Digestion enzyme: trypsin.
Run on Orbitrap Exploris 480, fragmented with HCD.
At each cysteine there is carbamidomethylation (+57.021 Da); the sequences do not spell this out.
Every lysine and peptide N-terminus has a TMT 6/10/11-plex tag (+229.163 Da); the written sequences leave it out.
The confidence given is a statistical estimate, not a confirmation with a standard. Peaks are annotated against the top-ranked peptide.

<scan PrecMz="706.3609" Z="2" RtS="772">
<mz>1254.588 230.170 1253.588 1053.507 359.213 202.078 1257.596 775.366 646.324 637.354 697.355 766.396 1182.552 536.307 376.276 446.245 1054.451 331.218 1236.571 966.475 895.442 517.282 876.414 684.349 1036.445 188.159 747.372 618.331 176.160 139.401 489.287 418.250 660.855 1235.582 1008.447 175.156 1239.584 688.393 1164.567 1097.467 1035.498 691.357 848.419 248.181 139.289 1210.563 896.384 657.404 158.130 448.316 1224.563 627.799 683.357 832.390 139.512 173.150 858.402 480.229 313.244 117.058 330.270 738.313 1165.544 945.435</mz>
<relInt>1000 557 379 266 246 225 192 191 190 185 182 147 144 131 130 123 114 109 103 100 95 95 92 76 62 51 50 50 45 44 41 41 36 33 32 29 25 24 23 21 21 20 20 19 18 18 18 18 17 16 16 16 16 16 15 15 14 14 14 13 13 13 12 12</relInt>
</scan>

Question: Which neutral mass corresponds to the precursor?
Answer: Result 1410.707 Da; calc: (m/z − 1.00728) × 2.

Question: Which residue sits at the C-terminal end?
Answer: Lysine, written K.

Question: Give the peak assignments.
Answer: 230.17: whole tag, 331.22: a1, 359.21: b1, 376.28: y1, 418.25: a2, 446.25: b2, 489.29: a3, 517.28: b3, 536.31: y2, 618.33: a4, 637.35: y3, 646.32: b4, 697.36: prec-H2O(2+), 747.37: a5, 766.40: y4, 775.37: b5, 848.42: a6, 858.40: b6-H2O, 876.41: b6, 895.44: y5, 966.48: y6, 1008.45: a7, 1035.50: y7-H2O, 1036.45: b7, 1053.51: y7

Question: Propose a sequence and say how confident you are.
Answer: {"ESAEETCK": 0.99}

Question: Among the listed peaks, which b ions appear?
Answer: b1, b2, b3, b4, b5, b6 and b7.